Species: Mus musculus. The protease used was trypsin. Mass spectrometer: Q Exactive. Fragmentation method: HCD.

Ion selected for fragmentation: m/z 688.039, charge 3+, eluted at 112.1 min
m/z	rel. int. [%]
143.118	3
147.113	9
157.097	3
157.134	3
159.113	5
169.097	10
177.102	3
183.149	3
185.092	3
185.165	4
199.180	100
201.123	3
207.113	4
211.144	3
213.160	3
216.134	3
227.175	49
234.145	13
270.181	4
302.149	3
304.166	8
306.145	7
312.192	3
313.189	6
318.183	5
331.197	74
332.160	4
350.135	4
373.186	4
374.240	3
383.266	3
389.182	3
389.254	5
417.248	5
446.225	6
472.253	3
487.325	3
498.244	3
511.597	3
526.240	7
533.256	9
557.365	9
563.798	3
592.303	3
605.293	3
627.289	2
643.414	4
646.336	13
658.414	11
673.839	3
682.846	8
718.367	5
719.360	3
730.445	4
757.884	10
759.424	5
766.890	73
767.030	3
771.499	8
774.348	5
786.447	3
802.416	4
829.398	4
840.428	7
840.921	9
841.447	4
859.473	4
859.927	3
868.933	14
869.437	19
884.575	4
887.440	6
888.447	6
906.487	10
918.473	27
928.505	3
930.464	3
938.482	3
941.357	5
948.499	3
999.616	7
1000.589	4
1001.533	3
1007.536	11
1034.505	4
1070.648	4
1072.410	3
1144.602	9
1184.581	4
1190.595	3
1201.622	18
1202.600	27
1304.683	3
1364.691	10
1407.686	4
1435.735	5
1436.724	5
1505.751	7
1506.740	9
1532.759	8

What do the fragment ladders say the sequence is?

Neutral mass 2061.095 Da (precursor m/z 688.039, 3+).

y-ion series, C-terminus onward, starting at 19.018 (water plus a proton):
y1 147.113: +128.095 = K
y2 234.145: +87.032 = S
y3 331.197: +97.052 = P
y4 446.225: +115.028 = D
y5 533.256: +87.031 = S
y6 646.336: +113.080 = L/I
y7 759.424: +113.088 = L/I
y8 906.487: +147.063 = F
y9 1007.536: +101.049 = T
y10 1144.602: +137.066 = H
y11 1201.622: +57.020 = G
y12 1364.691: +163.069 = Y
y13 1435.735: +71.044 = A
Delta mass, final y ion to intact peptide (MH+): 626.37 = unidentified residues

b ladder, starting at 1.007 for a proton, read from the N-terminus:
b2 227.175: +226.168 = possibly L/I + L/I
b 383.266: +156.091 = tentatively R, or G + V, order unknown

b 383.266 plus y 1435.735 differs from the neutral mass plus two protons by 244.11 = tentatively F + P, or L/I + M, order unknown

Reading, N- to C-terminus: [gap 226.168][gap 156.091][gap 244.11]AYGHTFLLSDPSK (unresolved stretches are given as masses). Each L may be isoleucine.

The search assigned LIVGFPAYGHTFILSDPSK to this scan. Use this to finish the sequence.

226.168: LI, 226.168 by calculation
156.091: VG, 156.090 by calculation
244.11: FP, 244.121 by calculation
The whole peptide comes to 2061.094 Da, against 2061.095 measured.

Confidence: 0.99
What each peak is: 147.113 [y(1)] | 234.145 [y(2)] | 331.197 [y(3)] | 446.225 [y(4)] | 533.256 [y(5)] | 646.336 [y(6)] | 759.424 [y(7)] | 906.487 [y(8)] | 1007.536 [y(9)] | 1144.602 [y(10)] | 1201.622 [y(11)] | 1364.691 [y(12)] | 682.846 [y(12) 2+] | 1435.735 [y(13)] | 718.367 [y(13) 2+] | 1532.759 [y(14)] | 766.890 [y(14) 2+] | 840.428 [y(15) 2+] | 868.933 [y(16) 2+] | 918.473 [y(17) 2+] | 227.175 [b(2)] | 383.266 [b(4)] | 216.134 [y(2)-H2O] | 313.189 [y(3)-H2O] | 157.097 [y(3)-H2O 2+] | 563.798 [y(10)-H2O 2+] | 1184.581 [y(11)-NH3] | 592.303 [y(11)-H2O 2+] | 673.839 [y(12)-H2O 2+] | 757.884 [y(14)-H2O 2+] | 859.927 [y(16)-H2O 2+] | 199.180 [a(2)] | 169.097 [int. PA] | 185.092 [int. PS] | 185.165 [int. IV-CO] | 201.123 [int. LS] | 213.160 [int. IV] | 270.181 [int. IVG] | 302.149 [int. GFP] | 304.166 [int. VGF] | 332.160 [int. PAY] | 373.186 [int. GFPA] | 389.182 [int. PAYG] | 417.248 [int. IVGF] | 526.240 [int. PAYGH] | 627.289 [int. PAYGHT] | 869.437 [y(16) 2+ 13C]